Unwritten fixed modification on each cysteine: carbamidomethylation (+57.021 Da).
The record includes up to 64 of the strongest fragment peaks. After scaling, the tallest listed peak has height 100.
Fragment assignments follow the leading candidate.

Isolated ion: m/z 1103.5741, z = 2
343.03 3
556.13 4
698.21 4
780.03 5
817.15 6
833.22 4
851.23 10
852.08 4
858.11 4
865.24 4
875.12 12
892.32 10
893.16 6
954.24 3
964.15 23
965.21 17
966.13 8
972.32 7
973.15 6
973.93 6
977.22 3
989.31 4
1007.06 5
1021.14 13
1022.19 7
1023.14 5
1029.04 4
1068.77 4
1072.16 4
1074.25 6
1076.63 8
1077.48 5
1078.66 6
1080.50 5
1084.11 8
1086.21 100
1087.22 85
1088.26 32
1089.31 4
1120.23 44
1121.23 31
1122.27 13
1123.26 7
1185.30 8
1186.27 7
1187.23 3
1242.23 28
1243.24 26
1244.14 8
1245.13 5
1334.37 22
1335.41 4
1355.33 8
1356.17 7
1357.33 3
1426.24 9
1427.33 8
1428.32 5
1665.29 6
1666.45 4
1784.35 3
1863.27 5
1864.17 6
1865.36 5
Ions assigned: y11 (1086.21), y11 13C (1087.22), b10 (1120.23), b10 13C (1121.23), y13 (1242.23), y13 13C (1243.24), b8 (964.15), b8 13C (965.21), b9 (1021.14), y18++ (892.32), b7 (851.23), y14 (1355.33), y12 (1185.30), y14 13C (1356.17), y12 13C (1186.27), b9 13C (1022.19), y8 (817.15), b6 (780.03), b7 13C (852.08), b7-H2O (833.22), y6 (556.13), y10 (989.31), y3 (343.03)
Candidates:
* VYCPLFAIGVPGDFNGGVPVK, 99%
Calculated monoisotopic mass: 2205.1292 Da; Share of listed intensity explained: 62%; Backbone bonds with an ion: 10 of 20; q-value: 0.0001; Measured neutral mass: 2205.134 Da; Order not fixed by the main ion series: V1-C3, P4-F6, G12-D13, F14-N15, G16-V18, P19-K21

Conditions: The proteins were cleaved with trypsin. Fragment ions were generated by CID. Fragment masses are of low resolution, good to about 0.5 m/z.